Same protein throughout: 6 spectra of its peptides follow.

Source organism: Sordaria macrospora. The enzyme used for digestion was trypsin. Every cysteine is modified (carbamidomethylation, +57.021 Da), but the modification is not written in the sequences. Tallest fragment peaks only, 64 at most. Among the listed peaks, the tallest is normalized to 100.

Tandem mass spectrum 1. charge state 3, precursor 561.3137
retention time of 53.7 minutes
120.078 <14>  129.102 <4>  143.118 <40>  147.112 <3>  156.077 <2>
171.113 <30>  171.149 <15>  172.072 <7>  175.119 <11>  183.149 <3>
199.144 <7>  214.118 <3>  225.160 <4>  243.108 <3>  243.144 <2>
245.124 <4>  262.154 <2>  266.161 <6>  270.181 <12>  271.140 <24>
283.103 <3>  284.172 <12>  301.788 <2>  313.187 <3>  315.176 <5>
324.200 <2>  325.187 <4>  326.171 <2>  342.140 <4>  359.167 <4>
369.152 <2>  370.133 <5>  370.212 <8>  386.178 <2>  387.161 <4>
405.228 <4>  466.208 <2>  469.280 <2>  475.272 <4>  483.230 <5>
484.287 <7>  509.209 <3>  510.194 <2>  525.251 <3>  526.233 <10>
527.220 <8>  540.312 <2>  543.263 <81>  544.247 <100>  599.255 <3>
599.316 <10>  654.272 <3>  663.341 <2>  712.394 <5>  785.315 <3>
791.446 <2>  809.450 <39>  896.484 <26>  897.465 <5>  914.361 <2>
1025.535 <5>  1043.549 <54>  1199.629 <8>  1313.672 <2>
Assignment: AVVVNGVFSPIDTVHK 99%
Matched peaks:
120.078  immonium F
129.102  y1-H2O
143.118  a2
147.112  y1
171.113  b2
171.149  internal VV-CO
172.072  internal NG
199.144  internal VV
214.118  internal VN
266.161  y2-H2O
270.181  b3
271.140  internal VNG
284.172  y2
313.187  internal VVN
326.171  internal PID
405.228  y7^2
484.287  y4
540.312  b6
599.316  y5
663.341  internal PIDTVH
712.394  y6
791.446  y7-H2O
809.450  y7
896.484  y8
1025.535  y9-H2O
1043.549  y9
1199.629  y11
1313.672  y12

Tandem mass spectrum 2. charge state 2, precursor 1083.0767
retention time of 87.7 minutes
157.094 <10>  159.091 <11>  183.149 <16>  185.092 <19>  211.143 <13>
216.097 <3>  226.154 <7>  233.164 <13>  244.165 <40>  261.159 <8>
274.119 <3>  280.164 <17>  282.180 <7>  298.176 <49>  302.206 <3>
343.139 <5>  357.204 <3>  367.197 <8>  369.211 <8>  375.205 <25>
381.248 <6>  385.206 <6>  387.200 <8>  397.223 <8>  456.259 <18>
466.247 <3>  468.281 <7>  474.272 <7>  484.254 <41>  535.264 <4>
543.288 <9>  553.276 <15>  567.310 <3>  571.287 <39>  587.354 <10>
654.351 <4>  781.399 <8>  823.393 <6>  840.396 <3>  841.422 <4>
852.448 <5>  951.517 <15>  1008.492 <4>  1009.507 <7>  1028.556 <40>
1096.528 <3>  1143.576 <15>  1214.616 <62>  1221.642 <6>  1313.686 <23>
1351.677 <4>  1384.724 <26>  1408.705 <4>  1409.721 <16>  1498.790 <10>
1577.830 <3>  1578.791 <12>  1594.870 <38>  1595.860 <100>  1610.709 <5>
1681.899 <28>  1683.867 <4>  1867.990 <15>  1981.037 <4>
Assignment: SPIWSPIAVADGNGNVLVMPK 99%
Matched peaks:
159.091  immonium W
183.149  internal PI-CO
185.092  b2
211.143  internal PI
226.154  y2-H2O
244.165  y2
274.119  internal WS
280.164  b3-H2O
282.180  internal PIA
298.176  b3
369.211  internal SPIA
375.205  y3
381.248  internal PIAV
387.200  internal IWS
397.223  internal PIW
456.259  y4-H2O
466.247  b4-H2O
474.272  y4
484.254  b4
543.288  a5
553.276  b5-H2O
567.310  internal PIAVAD
571.287  b5
587.354  y5
852.448  b8
951.517  b9
1028.556  y10
1143.576  y11
1214.616  y12
1313.686  y13
1384.724  y14
1577.830  y16-NH3
1578.791  b16
1594.870  y16
1681.899  y17
1867.990  y18
1981.037  y19

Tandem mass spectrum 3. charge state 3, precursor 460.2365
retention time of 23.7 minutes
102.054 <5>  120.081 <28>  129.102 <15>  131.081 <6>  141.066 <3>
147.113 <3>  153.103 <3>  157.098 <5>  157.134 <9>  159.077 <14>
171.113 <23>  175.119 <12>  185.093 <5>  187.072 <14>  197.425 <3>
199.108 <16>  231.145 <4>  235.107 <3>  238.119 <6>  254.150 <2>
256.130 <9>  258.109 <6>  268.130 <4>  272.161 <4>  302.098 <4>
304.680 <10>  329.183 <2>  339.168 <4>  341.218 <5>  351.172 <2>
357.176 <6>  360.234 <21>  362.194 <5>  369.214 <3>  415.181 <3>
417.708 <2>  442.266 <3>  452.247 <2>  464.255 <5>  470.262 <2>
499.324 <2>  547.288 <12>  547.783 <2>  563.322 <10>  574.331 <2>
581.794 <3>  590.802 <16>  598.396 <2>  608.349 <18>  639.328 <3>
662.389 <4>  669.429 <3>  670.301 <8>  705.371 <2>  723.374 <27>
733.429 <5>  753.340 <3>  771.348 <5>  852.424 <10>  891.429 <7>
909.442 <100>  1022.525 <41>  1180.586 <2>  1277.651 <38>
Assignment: TPSAIGEDFTGKR 99%
Matched peaks:
102.054  immonium E
120.081  immonium F
131.081  internal SA-CO
141.066  internal SA-H2O
157.098  internal PS-CO
159.077  internal SA
171.113  a2
175.119  y1
185.093  internal PS
187.072  internal GE
199.108  b2
231.145  y4^2
238.119  internal PSA-H2O
254.150  internal SAI-H2O
256.130  internal PSA
268.130  b3-H2O
272.161  internal SAI
302.098  internal GED
304.680  y5^2
329.183  a4
339.168  b4-H2O
357.176  b4
360.234  y3
362.194  y6^2
369.214  internal PSAI
415.181  internal IGED
417.708  y7-H2O^2
442.266  a5
452.247  b5-H2O
470.262  b5
547.288  y10^2
581.794  y11-H2O^2
590.802  y11^2
608.349  y5
639.328  y12^2
705.371  y6-H2O
723.374  y6
753.340  b8-H2O
771.348  b8
852.424  y7
891.429  y8-H2O
909.442  y8
1022.525  y9
1180.586  y11
1277.651  y12

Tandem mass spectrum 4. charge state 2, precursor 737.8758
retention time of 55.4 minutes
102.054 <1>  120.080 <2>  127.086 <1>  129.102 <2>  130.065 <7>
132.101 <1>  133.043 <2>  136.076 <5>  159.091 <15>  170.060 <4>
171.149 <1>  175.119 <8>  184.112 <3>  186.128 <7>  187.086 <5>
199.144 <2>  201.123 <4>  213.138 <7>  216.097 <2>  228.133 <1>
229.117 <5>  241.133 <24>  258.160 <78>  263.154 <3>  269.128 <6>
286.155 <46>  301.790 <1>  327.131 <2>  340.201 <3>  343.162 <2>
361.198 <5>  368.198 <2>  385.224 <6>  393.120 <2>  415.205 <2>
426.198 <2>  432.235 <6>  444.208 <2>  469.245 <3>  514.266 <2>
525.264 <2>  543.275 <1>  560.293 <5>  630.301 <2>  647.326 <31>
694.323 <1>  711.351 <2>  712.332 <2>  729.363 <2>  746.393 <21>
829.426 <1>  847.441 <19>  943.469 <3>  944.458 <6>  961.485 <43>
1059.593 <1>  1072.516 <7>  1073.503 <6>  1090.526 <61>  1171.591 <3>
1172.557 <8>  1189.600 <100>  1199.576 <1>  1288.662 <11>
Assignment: WVVENTVSQAWR 99%
Matched peaks:
102.054  immonium E
159.091  immonium W
171.149  internal VV-CO
175.119  y1
199.144  internal VV
201.123  internal TV
216.097  internal NT
229.117  internal VE
258.160  a2
286.155  b2
343.162  internal VEN
361.198  y2
385.224  b3
415.205  y3-NH3
432.235  y3
444.208  internal VENT
514.266  b4
560.293  y4
630.301  y5-NH3
647.326  y5
711.351  b6-H2O
712.332  b6-NH3
746.393  y6
829.426  y7-H2O
847.441  y7
943.469  y8-H2O
944.458  y8-NH3
961.485  y8
1072.516  y9-H2O
1073.503  y9-NH3
1090.526  y9
1171.591  y10-H2O
1189.600  y10
1288.662  y11

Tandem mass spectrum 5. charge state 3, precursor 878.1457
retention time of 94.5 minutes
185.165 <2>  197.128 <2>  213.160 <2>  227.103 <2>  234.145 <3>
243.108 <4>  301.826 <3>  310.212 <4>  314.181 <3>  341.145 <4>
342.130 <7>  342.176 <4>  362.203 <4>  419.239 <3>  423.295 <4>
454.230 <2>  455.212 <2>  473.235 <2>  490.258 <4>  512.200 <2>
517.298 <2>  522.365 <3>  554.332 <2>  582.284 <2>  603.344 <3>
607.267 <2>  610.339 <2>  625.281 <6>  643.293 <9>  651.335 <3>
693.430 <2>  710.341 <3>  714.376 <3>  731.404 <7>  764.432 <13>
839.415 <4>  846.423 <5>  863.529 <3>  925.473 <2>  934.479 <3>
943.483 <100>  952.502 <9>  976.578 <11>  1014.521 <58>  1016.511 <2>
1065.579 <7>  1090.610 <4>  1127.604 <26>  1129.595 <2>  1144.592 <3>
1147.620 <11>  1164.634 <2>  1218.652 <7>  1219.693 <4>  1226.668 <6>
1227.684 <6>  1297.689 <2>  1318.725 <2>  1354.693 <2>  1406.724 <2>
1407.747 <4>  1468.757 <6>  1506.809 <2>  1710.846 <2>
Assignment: TSPEDLPVILVGGGAVIAPDQLQGASK 99%
Matched peaks:
185.165  internal VI-CO
197.128  internal PV
213.160  internal VI
227.103  internal PE
234.145  y2
243.108  internal GGGA
310.212  internal LPV
341.145  internal PDQ
342.130  internal PED
362.203  y4
423.295  internal LPVI
454.230  internal PDQL
455.212  internal PEDL
473.235  y5-NH3
490.258  y5
512.200  b5-H2O
522.365  internal PVILV
582.284  internal PDQLQ
603.344  y6
625.281  b6-H2O
643.293  b6
651.335  internal PEDLPV
714.376  y7-NH3
731.404  y7
839.415  b8
846.423  y8
925.473  y9-H2O
934.479  b9-H2O
943.483  y9
952.502  b9
1014.521  y10
1065.579  b10
1127.604  y11
1226.668  y12
1468.757  y16

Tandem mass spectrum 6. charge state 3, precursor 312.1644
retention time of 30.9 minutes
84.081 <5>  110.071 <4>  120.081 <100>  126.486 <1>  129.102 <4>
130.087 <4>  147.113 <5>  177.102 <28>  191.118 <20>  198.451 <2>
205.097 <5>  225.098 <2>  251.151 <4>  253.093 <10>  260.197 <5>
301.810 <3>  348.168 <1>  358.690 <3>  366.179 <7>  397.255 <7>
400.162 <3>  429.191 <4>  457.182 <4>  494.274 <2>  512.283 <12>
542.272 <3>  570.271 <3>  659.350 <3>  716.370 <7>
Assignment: AFGFDHLK 99%
Matched peaks:
84.081  immonium K-NH3
110.071  immonium H
120.081  immonium F
129.102  y1-H2O
130.087  y1-NH3
147.113  y1
177.102  internal FG-CO
191.118  a2
205.097  internal FG
225.098  internal DH-CO
251.151  internal HL
253.093  internal DH
260.197  y2
358.690  y6^2
366.179  internal DHL
397.255  y3
400.162  internal FDH
457.182  internal GFDH
494.274  y4-H2O
512.283  y4
659.350  y5
716.370  y6

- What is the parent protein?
  Hydantoinase (SMACR_01476, A0A8S8ZRW5).

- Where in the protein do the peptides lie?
  AVVVNGVFSPIDTVHK (168-183), TSPEDLPVILVGGGAVIAPDQLQGASK (438-464), SPIWSPIAVADGNGNVLVMPK (760-780), WVVENTVSQAWR (817-828), TPSAIGEDFTGKR (913-925), AFGFDHLK (1022-1029).

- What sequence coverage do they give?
  The protein has 1051 residues and they cover 97 of them (9%).